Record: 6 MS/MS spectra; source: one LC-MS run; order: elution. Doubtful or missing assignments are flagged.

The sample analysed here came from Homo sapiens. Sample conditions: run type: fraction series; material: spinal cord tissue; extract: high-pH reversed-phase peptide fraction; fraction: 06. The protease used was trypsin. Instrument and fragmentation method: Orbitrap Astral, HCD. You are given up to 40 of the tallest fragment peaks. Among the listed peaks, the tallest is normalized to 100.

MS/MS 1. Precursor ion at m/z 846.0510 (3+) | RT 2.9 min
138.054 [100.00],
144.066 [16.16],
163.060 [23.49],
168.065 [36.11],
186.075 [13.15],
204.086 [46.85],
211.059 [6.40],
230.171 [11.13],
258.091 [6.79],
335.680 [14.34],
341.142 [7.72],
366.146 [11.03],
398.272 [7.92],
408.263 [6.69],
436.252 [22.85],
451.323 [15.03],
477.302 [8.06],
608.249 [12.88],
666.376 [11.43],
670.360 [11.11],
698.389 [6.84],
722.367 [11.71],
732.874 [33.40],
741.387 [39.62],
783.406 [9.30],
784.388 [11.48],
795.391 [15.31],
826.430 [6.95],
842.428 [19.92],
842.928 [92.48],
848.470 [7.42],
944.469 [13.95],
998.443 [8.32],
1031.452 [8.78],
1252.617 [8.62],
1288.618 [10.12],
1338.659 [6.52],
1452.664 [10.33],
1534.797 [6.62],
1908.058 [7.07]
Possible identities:
1. (tmtpro)-MFSN(HexNAc2Hex4)C(cam)SK(tmtpro)	90%
PTMs: a TMTpro tag on the N-terminus, an N-glycan of composition HexNAc2Hex4 on N4, carbamidomethylation on C5 and a TMTpro tag on K7; Formula: C91[13C]14H172N14[15N]4O48S2; Theoretical neutral mass: 2535.1364 Da; Share of listed intensity explained: 65%; Bond coverage: 4 of 6
Matched peaks: HexNAc fragment at 138.054, HexNAc fragment at 144.066, HexNAc-2H2O at 168.065, HexNAc-H2O at 186.075, HexNAc at 204.086, HexHexNAc at 366.146, a1 at 408.263, b1 at 436.252, y1 at 451.323, b3 at 670.360, y3 at 698.389, Y0^2 at 741.387, b4 at 784.388, y4-NH3 at 795.391, Y1^2 at 842.928, Y2^2 at 944.469, b6 at 1031.452

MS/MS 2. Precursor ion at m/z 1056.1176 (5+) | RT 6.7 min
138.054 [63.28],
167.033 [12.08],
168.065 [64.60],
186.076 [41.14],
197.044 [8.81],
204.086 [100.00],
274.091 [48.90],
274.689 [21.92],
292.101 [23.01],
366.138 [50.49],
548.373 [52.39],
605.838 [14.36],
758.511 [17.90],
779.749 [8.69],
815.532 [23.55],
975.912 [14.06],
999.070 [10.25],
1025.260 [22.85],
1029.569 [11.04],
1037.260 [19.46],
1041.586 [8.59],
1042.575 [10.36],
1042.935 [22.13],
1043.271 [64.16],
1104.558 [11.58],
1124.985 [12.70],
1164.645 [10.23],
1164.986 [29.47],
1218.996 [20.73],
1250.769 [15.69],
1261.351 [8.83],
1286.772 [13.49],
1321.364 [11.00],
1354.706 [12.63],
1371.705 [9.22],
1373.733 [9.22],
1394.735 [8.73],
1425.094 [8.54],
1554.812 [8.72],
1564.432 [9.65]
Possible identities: no reliable match

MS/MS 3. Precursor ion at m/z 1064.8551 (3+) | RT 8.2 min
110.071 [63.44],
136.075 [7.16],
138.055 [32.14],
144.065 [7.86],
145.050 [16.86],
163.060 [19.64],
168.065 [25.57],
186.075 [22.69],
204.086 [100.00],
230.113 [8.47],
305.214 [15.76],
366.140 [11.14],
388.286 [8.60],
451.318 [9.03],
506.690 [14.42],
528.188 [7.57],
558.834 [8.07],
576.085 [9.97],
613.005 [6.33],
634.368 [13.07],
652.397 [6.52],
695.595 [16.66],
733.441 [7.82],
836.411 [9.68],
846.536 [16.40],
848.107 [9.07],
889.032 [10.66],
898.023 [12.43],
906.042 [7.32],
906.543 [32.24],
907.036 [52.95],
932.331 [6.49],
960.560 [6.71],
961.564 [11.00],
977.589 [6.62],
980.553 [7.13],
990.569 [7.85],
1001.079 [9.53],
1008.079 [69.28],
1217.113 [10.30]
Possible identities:
1. (tmtpro)-SLEVLN(HexNAc2Hex6)LSSNK(tmtpro) selected as M+2	90%
PTMs: a TMTpro tag on the N-terminus, an N-glycan of composition HexNAc2Hex6 on N6 and a TMTpro tag on K11; Formula: C119[13C]14H226N18[15N]4O65; Theoretical neutral mass: 3189.5406 Da; Share of listed intensity explained: 63%; Bond coverage: 6 of 10
Matched peaks: HexNAc fragment at 138.055, HexNAc fragment at 144.065, HexNAc-2H2O at 168.065, HexNAc-H2O at 186.075, HexNAc at 204.086, intact tag at 305.214, HexHexNAc at 366.140, y1 at 451.318, Hex2HexNAc at 528.188, b3 at 634.368, y3 at 652.397, b4 at 733.441, b5 at 846.536, Y4^3 at 848.107, Y0^2 at 906.543, Y0^2 iso1 at 907.036, b6 at 960.560, b6 iso1 at 961.564, Y1^2 at 1008.079

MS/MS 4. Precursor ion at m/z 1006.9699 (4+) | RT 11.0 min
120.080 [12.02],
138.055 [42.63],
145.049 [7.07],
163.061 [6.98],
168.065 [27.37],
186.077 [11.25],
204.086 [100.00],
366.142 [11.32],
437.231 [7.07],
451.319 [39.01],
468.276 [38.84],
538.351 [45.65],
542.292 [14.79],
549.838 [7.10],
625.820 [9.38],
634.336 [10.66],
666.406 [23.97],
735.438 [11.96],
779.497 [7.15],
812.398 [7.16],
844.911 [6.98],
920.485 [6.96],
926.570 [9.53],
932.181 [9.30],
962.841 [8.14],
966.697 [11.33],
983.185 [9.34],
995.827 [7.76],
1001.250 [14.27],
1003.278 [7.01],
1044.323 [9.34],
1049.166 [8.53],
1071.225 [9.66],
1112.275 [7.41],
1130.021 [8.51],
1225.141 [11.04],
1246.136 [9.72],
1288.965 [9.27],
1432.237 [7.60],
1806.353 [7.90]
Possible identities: no confident match

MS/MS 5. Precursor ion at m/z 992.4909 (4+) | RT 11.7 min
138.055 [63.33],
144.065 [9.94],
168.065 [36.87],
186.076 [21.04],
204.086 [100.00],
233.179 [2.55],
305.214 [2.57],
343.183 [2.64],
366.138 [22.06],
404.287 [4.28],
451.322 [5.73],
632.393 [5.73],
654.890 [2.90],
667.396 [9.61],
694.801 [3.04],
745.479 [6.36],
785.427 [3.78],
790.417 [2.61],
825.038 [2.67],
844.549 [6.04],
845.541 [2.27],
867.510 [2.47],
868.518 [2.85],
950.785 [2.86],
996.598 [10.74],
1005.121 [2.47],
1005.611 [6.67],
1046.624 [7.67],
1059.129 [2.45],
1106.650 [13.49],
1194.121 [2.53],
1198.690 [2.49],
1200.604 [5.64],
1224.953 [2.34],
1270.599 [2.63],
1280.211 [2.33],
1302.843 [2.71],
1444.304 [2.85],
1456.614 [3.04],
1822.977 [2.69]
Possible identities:
1. (tmtpro)-VDIIVANLTVTDK(tmtpro) plus an N-glycan near 1956 Da; its composition is open, taking the precursor as the M+2 isotope peak	90%
Matched peaks: HexNAc fragment at 138.055, HexNAc fragment at 144.065, HexNAc-2H2O at 168.065, HexNAc-H2O at 186.076, HexNAc at 204.086, intact tag at 305.214, HexHexNAc at 366.138, b1 at 404.287, y1 at 451.322, b3 at 632.393, y3 at 667.396, b4 at 745.479, b5 at 844.549, y5 at 867.510, Y0^2 at 1005.121, Y1^2 at 1106.650

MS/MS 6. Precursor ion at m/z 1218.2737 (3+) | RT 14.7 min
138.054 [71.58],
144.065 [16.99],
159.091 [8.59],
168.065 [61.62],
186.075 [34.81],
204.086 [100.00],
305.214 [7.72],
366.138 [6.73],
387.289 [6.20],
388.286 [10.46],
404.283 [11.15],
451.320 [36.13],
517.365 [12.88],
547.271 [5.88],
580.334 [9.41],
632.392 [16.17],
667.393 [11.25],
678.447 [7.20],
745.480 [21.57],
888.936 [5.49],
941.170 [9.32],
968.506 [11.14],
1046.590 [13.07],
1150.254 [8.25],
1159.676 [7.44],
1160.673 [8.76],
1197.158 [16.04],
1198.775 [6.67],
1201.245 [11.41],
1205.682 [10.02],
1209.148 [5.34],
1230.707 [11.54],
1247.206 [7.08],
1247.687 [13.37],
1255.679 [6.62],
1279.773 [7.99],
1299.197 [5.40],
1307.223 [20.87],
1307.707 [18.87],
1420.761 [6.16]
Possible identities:
1. (tmtpro)-VIDLWDLAQSANLTDK(tmtpro) plus an N-glycan near 1241 Da; its composition is open, taking the precursor as the M+1 isotope peak	90%
Matched peaks: HexNAc fragment at 138.054, HexNAc fragment at 144.065, W immonium at 159.091, HexNAc-2H2O at 168.065, HexNAc-H2O at 186.075, HexNAc at 204.086, intact tag at 305.214, HexHexNAc at 366.138, b1 at 404.283, y1 at 451.320, b2 at 517.365, b3 at 632.392, y3 at 667.393, b4 at 745.480, b6 at 1046.590, b7 at 1159.676, b7 iso1 at 1160.673, Y0^2 at 1205.682, b8 at 1230.707, Y1^2 at 1307.223